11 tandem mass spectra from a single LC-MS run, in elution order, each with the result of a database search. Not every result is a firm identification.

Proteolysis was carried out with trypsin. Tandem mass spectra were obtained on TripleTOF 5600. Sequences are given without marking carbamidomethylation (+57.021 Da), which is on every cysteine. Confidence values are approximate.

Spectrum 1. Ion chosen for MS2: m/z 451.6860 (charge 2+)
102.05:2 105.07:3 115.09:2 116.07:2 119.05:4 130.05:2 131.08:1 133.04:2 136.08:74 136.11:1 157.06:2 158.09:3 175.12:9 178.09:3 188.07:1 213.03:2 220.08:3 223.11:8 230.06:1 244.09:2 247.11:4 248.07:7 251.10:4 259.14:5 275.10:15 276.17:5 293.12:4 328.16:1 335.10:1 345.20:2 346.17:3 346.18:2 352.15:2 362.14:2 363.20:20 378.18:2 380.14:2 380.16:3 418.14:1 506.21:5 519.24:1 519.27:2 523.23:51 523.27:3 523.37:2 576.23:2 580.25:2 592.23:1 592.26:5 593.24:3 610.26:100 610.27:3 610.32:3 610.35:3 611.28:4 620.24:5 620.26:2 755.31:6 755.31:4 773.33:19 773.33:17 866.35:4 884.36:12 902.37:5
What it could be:
- [Acetyl]-SYSCSTR, probability 0.99
Modified residues: acetylation on the N-terminus
Explained intensity: 77%
Cleavages seen: 6 of 6
Residues whose order the peaks leave open: none
Fragment ions: a1+ = 102.05 | b1+ = 130.05 | immonium C(cam) = 133.04 | immonium Y = 136.08 | y1-NH3+ = 158.09 | y1+ = 175.12 | internal-SC-CO = 220.08 | internal-YS-CO = 223.11 | internal-SC = 248.07 | internal-YS = 251.10 | y2-NH3+ = 259.14 | b2-H2O+ = 275.10 | y2+ = 276.17 | b2+ = 293.12 | internal-SCS = 335.10 | y3-NH3+ = 346.17 | a3+ = 352.15 | y3+ = 363.20 | b3+ = 380.14 | y4-NH3+ = 506.21 | y4+ = 523.23 | y5-H2O+ = 592.26 | y5-NH3+ = 593.24 | y5+ = 610.26 | y6-H2O+ = 755.31 | y6+ = 773.33 | p+ = 902.37

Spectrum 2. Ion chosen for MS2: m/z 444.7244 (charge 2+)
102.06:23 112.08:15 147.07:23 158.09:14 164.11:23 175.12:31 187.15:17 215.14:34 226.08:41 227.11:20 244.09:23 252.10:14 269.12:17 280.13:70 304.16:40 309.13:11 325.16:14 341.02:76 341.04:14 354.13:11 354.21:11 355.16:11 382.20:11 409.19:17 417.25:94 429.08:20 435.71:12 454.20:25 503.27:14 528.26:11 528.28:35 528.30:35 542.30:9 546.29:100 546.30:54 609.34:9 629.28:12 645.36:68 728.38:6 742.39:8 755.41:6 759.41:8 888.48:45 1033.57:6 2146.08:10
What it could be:
- ENVELER, probability 0.99
Modified residues: none
Explained intensity: 35%
Cleavages seen: 5 of 6
Residues whose order the peaks leave open: E1-N2
Fragment ions: y1-NH3+ = 158.09 | y1+ = 175.12 | b2-H2O+ = 226.08 | y2+ = 304.16 | y3+ = 417.25 | b4-H2O+ = 454.20 | y4+ = 546.29 | y5+ = 645.36

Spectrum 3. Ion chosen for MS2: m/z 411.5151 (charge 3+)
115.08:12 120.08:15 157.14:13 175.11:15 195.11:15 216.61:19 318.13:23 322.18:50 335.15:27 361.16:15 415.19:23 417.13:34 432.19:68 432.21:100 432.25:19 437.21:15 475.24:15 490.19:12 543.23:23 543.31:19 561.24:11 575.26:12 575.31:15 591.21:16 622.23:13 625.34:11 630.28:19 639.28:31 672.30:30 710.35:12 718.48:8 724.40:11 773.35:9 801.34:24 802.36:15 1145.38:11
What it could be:
- RQM[Oxidation]EHCEAR, probability 0.55
Fragment ions: b3++ = 216.61 | b3-NH3+ = 415.19 | b3+ = 432.21 | b4-H2O+ = 543.23 | b4+ = 561.24 | y5+ = 672.30 | y6+ = 801.34

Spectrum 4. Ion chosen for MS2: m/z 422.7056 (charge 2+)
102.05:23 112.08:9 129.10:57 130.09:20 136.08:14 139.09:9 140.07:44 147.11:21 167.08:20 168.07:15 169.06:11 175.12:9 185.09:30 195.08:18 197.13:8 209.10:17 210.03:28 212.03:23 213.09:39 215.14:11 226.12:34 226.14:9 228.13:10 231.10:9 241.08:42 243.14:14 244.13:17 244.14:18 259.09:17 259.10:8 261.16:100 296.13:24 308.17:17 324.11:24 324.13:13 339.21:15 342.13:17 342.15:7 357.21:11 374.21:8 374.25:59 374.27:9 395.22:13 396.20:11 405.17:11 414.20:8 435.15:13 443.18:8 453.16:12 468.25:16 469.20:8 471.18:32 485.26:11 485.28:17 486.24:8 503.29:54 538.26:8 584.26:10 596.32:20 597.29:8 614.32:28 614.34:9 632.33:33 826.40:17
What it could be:
- [Gln->pyro-Glu]-QTEELNK, probability 0.99
Modified residues: cyclisation to pyroglutamate on the N-terminus
Explained intensity: 51%
Cleavages seen: 5 of 6
Residues whose order the peaks leave open: Q1-T2
Fragment ions: y1-H2O+ = 129.10 | y1-NH3+ = 130.09 | y1+ = 147.11 | a2+ = 185.09 | b2-H2O+ = 195.08 | b2+ = 213.09 | internal-TE = 231.10 | y4-H2O++ = 243.14 | y2-NH3+ = 244.13 | y2+ = 261.16 | b3-H2O+ = 324.11 | b3+ = 342.13 | y3-NH3+ = 357.21 | y3+ = 374.25 | p-NH3++ = 414.20 | a4+ = 443.18 | b4-H2O+ = 453.16 | b4+ = 471.18 | y4-H2O+ = 485.28 | y4+ = 503.29 | b5+ = 584.26 | y5-H2O+ = 614.32 | y5+ = 632.33

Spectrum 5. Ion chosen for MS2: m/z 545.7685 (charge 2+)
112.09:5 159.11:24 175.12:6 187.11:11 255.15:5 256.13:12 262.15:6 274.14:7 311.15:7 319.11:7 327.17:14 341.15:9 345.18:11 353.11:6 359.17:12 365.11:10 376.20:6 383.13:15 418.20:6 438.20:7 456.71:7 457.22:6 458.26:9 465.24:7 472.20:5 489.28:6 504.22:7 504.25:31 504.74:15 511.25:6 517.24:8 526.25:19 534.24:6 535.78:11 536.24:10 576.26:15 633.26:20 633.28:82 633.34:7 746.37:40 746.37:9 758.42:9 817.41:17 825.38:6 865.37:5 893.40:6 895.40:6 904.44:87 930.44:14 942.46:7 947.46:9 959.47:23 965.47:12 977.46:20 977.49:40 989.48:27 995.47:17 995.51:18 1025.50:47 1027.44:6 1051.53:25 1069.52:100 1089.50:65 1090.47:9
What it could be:
- SVSALGSCGPR, probability 0.99
Modified residues: only the fixed ones
Explained intensity: 32%
Cleavages seen: 6 of 10
Residues whose order the peaks leave open: S1-V2, S7-P10
Fragment ions: immonium R-NH3 = 112.09 | a2+ = 159.11 | y1+ = 175.12 | b2+ = 187.11 | y2-NH3+ = 255.15 | b3-H2O+ = 256.13 | b3+ = 274.14 | b4-H2O+ = 327.17 | b4+ = 345.18 | b5+ = 458.26 | y4-NH3+ = 472.20 | y5+ = 576.26 | y6+ = 633.28 | y7+ = 746.37 | y8+ = 817.41 | y9+ = 904.44

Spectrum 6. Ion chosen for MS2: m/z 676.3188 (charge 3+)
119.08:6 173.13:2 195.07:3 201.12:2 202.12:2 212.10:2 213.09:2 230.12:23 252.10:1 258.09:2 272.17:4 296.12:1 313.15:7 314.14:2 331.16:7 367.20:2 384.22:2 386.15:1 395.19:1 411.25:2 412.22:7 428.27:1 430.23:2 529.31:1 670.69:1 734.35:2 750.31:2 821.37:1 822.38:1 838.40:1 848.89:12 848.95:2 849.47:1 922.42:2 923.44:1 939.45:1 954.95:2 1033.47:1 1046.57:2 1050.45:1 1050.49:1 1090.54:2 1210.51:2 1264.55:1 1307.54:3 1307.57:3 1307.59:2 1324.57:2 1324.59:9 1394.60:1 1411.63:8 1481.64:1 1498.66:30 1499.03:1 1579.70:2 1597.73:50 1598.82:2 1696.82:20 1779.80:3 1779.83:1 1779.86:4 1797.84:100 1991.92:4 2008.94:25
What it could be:
- TQTVVSSPCQTSCYRPR, probability 0.99
Modified residues: only the fixed ones
Explained intensity: 80%
Cleavages seen: 10 of 16
Residues whose order the peaks leave open: T1-Q2, P8-Q10, S12-Y14, P16-R17
Fragment ions: internal-TV-CO = 173.13 | internal-TV = 201.12 | a2+ = 202.12 | b2-H2O+ = 212.10 | b2-NH3+ = 213.09 | b2+ = 230.12 | internal-PC = 258.09 | y2+ = 272.17 | b3-H2O+ = 313.15 | b3-NH3+ = 314.14 | b3+ = 331.16 | internal-PCQ = 386.15 | y3-NH3+ = 411.25 | b4-H2O+ = 412.22 | y3+ = 428.27 | b4+ = 430.23 | y5-NH3+ = 734.35 | y6-NH3+ = 821.37 | y6-NH3+ isotope = 822.38 | y6+ = 838.40 | y14++ = 848.89 | y7-NH3+ = 922.42 | y7+ = 939.45 | y16-NH3++ = 954.95 | y8-NH3+ = 1050.49 | y9-NH3+ = 1210.51 | y10-NH3+ = 1307.57 | y10+ = 1324.59 | y11-NH3+ = 1394.60 | y11+ = 1411.63 | y12-NH3+ = 1481.64 | y12+ = 1498.66 | y13-H2O+ = 1579.70 | y13+ = 1597.73 | y14+ = 1696.82 | y15-H2O+ = 1779.83 | y15+ = 1797.84

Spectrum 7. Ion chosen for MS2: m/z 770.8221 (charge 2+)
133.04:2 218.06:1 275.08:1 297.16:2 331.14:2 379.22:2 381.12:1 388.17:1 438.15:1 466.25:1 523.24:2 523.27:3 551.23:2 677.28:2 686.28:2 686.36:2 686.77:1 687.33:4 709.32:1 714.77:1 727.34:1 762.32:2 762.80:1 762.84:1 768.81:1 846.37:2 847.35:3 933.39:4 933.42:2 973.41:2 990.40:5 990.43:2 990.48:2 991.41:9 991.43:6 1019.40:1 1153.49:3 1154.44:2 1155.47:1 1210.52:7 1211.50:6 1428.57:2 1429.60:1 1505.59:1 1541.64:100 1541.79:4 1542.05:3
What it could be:
- LGCGYGSCYGSGFR, probability 0.90
Modified residues: only the fixed ones
Explained intensity: 14%
Cleavages seen: 7 of 13
Residues whose order the peaks leave open: L1-C3, S7-Y9, G12-R14
Fragment ions: immonium C(cam) = 133.04 | b3+ = 331.14 | y3+ = 379.22 | b4+ = 388.17 | y4+ = 466.25 | a5+ = 523.24 | y5+ = 523.27 | b5+ = 551.23 | b7-H2O+ = 677.28 | y8+ = 933.39 | y9+ = 990.40 | y10+ = 1153.49

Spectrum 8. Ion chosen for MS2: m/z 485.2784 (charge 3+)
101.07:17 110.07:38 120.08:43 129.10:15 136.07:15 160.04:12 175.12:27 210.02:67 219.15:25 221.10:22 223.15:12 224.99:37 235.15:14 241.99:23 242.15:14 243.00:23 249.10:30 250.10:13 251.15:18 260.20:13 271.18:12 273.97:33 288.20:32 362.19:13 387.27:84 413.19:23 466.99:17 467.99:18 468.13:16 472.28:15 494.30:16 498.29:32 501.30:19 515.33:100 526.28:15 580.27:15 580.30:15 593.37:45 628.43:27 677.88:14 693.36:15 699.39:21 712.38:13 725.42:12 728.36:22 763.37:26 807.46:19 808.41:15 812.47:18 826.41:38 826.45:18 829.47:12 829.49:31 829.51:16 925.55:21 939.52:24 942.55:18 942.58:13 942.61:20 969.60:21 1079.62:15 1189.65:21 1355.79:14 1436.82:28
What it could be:
- VFQHLSNLQVLR, probability 0.99
Modified residues: none
Explained intensity: 47%
Cleavages seen: 10 of 11
Residues whose order the peaks leave open: F2-Q3
Fragment ions: immonium H = 110.07 | immonium F = 120.08 | y1+ = 175.12 | a2+ = 219.15 | internal-HL-CO = 223.15 | internal-LQ = 242.15 | internal-HL = 251.15 | y2-NH3+ = 271.18 | y2+ = 288.20 | y3+ = 387.27 | internal-FQH = 413.19 | y4-NH3+ = 498.29 | y4+ = 515.33 | internal-FQHL = 526.28 | y5+ = 628.43 | y11++ = 677.88 | b6+ = 712.38 | y6-NH3+ = 725.42 | b7-H2O+ = 808.41 | y7-NH3+ = 812.47 | b7+ = 826.41 | y7+ = 829.49 | y8-NH3+ = 925.55 | b8+ = 939.52 | y8+ = 942.58 | y9+ = 1079.62

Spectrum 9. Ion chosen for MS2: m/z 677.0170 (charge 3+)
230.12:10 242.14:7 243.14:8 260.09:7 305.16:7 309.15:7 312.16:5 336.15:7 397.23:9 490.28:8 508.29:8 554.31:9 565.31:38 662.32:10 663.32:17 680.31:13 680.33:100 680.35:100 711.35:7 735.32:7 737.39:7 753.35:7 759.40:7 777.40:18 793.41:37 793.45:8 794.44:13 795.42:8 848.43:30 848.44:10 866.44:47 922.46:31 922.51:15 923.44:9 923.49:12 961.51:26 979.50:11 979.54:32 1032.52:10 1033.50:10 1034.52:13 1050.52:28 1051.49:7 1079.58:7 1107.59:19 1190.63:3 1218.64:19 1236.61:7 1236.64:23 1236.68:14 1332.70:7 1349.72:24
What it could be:
- ELSLHTNALQELDGSVFR, probability 0.90
Modified residues: none
Explained intensity: 59%
Cleavages seen: 8 of 17
Residues whose order the peaks leave open: E1-L2, S3-A8, S15-R18
Fragment ions: b2+ = 243.14 | y2-NH3+ = 305.16 | b3-H2O+ = 312.16 | y4-H2O+ = 490.28 | y4+ = 508.29 | y5+ = 565.31 | y6-H2O+ = 662.32 | y6-NH3+ = 663.32 | y6+ = 680.33 | b7-H2O+ = 777.40 | y7+ = 793.41 | b8-H2O+ = 848.43 | b8+ = 866.44 | y8+ = 922.46 | b9-H2O+ = 961.51 | b9+ = 979.54 | y9-H2O+ = 1032.52 | y9-NH3+ = 1033.50 | y9+ = 1050.52 | a10+ = 1079.58 | b10+ = 1107.59 | b11+ = 1236.61 | b12-NH3+ = 1332.70 | b12+ = 1349.72

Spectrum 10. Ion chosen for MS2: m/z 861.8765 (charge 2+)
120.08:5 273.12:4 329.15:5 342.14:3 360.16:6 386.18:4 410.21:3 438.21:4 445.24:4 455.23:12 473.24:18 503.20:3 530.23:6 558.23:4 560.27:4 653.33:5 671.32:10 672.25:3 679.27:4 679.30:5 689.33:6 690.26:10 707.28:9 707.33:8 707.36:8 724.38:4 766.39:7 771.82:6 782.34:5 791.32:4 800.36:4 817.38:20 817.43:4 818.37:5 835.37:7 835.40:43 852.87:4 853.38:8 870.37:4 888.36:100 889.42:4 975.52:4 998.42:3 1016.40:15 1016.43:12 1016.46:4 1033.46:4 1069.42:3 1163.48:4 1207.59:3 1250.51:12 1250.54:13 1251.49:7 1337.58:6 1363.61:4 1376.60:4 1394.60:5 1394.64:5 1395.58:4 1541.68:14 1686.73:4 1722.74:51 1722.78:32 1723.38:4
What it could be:
- SGQSLSFQPTCGSGFY, probability 0.99
Modified residues: only the fixed ones
Explained intensity: 68%
Cleavages seen: 12 of 15
Residues whose order the peaks leave open: S1-Q3, P9-T10
Fragment ions: immonium F = 120.08 | b3+ = 273.12 | y2+ = 329.15 | b4-H2O+ = 342.14 | y3+ = 386.18 | a5+ = 445.24 | b5-H2O+ = 455.23 | b5+ = 473.24 | y5+ = 530.23 | b6+ = 560.27 | y6-H2O+ = 672.25 | b7-H2O+ = 689.33 | y6+ = 690.26 | b7+ = 707.33 | b8-H2O+ = 817.38 | b8-NH3+ = 818.37 | b8+ = 835.40 | p-H2O++ = 852.87 | p-NH3++ = 853.38 | y8+ = 888.36 | y9-H2O+ = 998.42 | y9+ = 1016.40 | b10-NH3+ = 1016.46 | y10+ = 1163.48 | y11+ = 1250.51 | b12+ = 1250.54 | b13+ = 1337.58 | y12+ = 1363.61 | b14-H2O+ = 1376.60 | b14+ = 1394.60 | b15+ = 1541.68 | p+ = 1722.74

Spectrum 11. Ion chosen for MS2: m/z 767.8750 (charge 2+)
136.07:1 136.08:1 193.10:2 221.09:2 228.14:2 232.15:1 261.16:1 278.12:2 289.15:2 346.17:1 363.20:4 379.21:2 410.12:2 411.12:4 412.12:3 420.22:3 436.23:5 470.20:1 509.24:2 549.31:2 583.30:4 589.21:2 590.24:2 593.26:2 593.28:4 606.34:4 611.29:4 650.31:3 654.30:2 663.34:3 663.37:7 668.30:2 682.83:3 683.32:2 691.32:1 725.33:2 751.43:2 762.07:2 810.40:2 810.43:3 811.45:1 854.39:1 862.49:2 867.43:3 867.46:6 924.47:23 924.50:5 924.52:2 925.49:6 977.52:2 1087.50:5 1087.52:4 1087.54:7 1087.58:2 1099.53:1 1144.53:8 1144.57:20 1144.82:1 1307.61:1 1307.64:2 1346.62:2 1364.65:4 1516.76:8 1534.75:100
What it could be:
- GLGYGYGGFGGLGFGR, probability 0.99
Modified residues: none
Explained intensity: 66%
Cleavages seen: 12 of 15
Residues whose order the peaks leave open: G1-L2, F14-R16
Fragment ions: immonium Y = 136.08 | b3+ = 228.14 | y3+ = 379.21 | y4+ = 436.23 | y5+ = 549.31 | b6-H2O+ = 593.28 | y6+ = 606.34 | b6+ = 611.29 | b7-H2O+ = 650.31 | y13++ = 654.30 | y7+ = 663.37 | b7+ = 668.30 | y14++ = 682.83 | b8+ = 725.33 | y8+ = 810.43 | b9-H2O+ = 854.39 | y9+ = 867.43 | y10+ = 924.47 | y11+ = 1087.54 | b12+ = 1099.53 | y12+ = 1144.57 | y13+ = 1307.61 | y14+ = 1364.65 | p+ = 1534.75